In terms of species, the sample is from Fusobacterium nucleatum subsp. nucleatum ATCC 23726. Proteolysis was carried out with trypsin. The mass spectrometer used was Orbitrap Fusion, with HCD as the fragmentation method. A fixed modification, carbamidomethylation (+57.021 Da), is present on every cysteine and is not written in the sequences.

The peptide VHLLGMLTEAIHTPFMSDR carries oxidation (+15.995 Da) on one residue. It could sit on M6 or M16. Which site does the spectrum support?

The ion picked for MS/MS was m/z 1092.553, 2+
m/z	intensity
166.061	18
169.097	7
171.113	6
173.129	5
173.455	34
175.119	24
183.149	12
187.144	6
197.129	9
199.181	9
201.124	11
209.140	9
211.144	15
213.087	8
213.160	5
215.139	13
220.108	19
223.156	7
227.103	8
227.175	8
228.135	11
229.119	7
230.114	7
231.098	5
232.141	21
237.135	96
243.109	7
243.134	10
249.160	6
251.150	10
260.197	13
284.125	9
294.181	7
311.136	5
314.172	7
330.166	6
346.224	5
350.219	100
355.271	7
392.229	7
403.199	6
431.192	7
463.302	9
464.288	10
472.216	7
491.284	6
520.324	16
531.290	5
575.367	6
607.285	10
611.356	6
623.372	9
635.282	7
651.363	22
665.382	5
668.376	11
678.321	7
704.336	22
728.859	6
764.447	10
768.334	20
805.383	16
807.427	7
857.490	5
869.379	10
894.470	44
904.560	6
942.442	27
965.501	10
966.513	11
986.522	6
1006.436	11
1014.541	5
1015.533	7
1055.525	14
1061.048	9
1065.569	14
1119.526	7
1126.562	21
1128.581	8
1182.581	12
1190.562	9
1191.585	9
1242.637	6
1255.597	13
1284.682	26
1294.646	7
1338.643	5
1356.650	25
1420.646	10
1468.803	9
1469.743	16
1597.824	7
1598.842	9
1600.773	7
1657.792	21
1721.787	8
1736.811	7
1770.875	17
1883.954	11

Ion(s) b6 at 651.363, y6 at 768.334 and b10 at 1065.569: match for M16, no match for M6. Site: M16. Peptide: VHLLGMLTEAIHTPFM[Oxidation]SDR.

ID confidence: 99%
Fragment assignments: {"y1": 175.12, "a2": 209.14, "b2": 237.14, "int. EAI": 314.17, "b3": 350.22, "int. GMLT": 403.20, "b4": 463.30, "b5": 520.32, "y5-CH4SO": 607.29, "a6": 623.37, "b6": 651.36, "y6-CH4SO": 704.34, "b7": 764.45, "y6": 768.33, "y7-CH4SO": 805.38, "y7": 869.38, "y8-CH4SO": 942.44, "y8": 1006.44, "y9-CH4SO": 1055.53, "b10": 1065.57, "y9": 1119.53, "y10-CH4SO": 1126.56, "y10": 1190.56, "y12-CH4SO": 1356.65, "y12": 1420.65, "y13-CH4SO": 1469.74, "y14-CH4SO": 1600.77, "y15-CH4SO": 1657.79, "y15": 1721.79, "y16-CH4SO": 1770.88}